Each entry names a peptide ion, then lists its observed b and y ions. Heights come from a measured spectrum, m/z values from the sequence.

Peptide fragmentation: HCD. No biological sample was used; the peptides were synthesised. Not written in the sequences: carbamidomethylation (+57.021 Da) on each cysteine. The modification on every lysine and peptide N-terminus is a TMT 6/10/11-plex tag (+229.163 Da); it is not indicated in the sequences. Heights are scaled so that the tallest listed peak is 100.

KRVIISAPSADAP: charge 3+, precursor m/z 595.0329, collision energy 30
> 798.995 100 = b_11(2+)
> 834.514 56 = b_12(2+)
> 116.071 37 = y_1
> 613.921 18 = b_7(2+)
> 705.964 10 = b_9(2+)
> 187.108 8 = y_2
> 741.482 8 = b_10(2+)
> 578.403 3 = b_6(2+)
> 534.887 2 = b_5(2+)
> 662.447 2 = b_8(2+)

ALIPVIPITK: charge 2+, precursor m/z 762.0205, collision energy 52
> 301.207 100 = b_1
> 414.291 53 = b_2
> 527.375 15 = b_3
> 477.323 11 = y_2
> 376.276 9 = y_1
> 687.460 7 = y_4
> 590.407 2 = y_3
> 624.428 1 = b_4
> 723.497 1 = b_5

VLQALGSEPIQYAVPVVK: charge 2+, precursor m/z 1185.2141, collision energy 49
> 329.239 100 = b_1
> 570.381 94 = b_3
> 442.323 68 = b_2
> 641.418 62 = b_4
> 376.276 38 = y_1
> 475.344 26 = y_2
> 671.465 24 = y_4
> 754.502 23 = b_5
> 811.524 23 = b_6
> 1027.599 17 = b_8
> 898.556 15 = b_7
> 574.413 5 = y_3
> 770.534 2 = y_5
> 1124.651 2 = b_9
> 1237.735 2 = b_10

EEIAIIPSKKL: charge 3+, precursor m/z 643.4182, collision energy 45
> 672.377 100 = b_4
> 488.255 75 = b_2
> 601.339 52 = b_3
> 785.461 42 = b_5
> 359.213 36 = b_1
> 515.855 28 = y_5(2+)
> 1030.703 28 = y_5
> 898.545 14 = b_6
> 489.360 13 = y_2
> 572.397 5 = y_6(2+)
> 933.650 5 = y_4
> 1143.786 3 = y_6
> 720.447 2 = b_9(2+)
> 846.618 2 = y_3
> 423.812 1 = y_3(2+)
> 467.328 1 = y_4(2+)
> 628.939 1 = y_7(2+)
> 664.458 1 = y_8(2+)
> 1256.871 1 = y_7

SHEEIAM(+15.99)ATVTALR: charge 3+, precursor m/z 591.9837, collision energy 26
> 356.677 100 = b_4(2+)
> 448.737 70 = b_6(2+)
> 413.219 65 = b_5(2+)
> 522.255 61 = b_7(2+)
> 660.404 51 = y_6
> 731.441 45 = y_7
> 559.356 34 = y_5
> 460.288 28 = y_4
> 712.346 27 = b_4
> 878.476 23 = y_8
> 557.774 21 = b_8(2+)
> 175.119 16 = y_1
> 825.430 14 = b_5
> 292.156 12 = b_3(2+)
> 949.514 12 = y_9
> 439.742 11 = y_8(2+)
> 454.261 11 = b_2
> 896.468 10 = b_6
> 608.297 7 = b_9(2+)
> 475.260 6 = y_9(2+)
> 359.240 5 = y_3
> 288.203 4 = y_2

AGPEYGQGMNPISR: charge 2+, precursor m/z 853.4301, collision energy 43
> 301.207 100 = b_1
> 175.119 90 = y_1
> 584.324 90 = b_4
> 472.288 68 = y_4
> 989.489 64 = b_8
> 358.229 61 = b_2
> 1122.536 38 = y_10
> 747.387 35 = b_5
> 804.409 35 = b_6
> 774.393 31 = y_7
> 1234.572 31 = b_10
> 959.473 29 = y_9
> 932.468 28 = b_7
> 1405.653 23 = y_13
> 1120.529 20 = b_9
> 262.151 19 = y_2
> 1348.631 16 = y_12
> 586.331 15 = y_5

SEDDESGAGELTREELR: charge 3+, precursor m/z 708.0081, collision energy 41
> 288.203 100 = y_2
> 676.299 89 = b_4
> 175.119 76 = y_1
> 561.272 39 = b_3
> 723.863 39 = y_13(2+)
> 805.341 36 = b_5
> 949.395 29 = b_7
> 659.341 28 = y_12(2+)
> 781.376 22 = y_14(2+)
> 917.911 20 = b_15(2+)
> 446.245 19 = b_2
> 458.764 18 = y_7(2+)
> 892.373 18 = b_6
> 546.288 17 = y_4
> 417.246 15 = y_3
> 317.202 13 = b_1
> 1206.496 12 = b_10
> 853.389 10 = b_14(2+)
> 1077.453 10 = b_9
> 615.826 8 = y_11(2+)
> 903.411 8 = y_16(2+)
> 1020.432 8 = b_8
> 788.868 4 = b_13(2+)
> 551.796 3 = y_9(2+)
> 587.315 3 = y_10(2+)
> 351.698 2 = y_5(2+)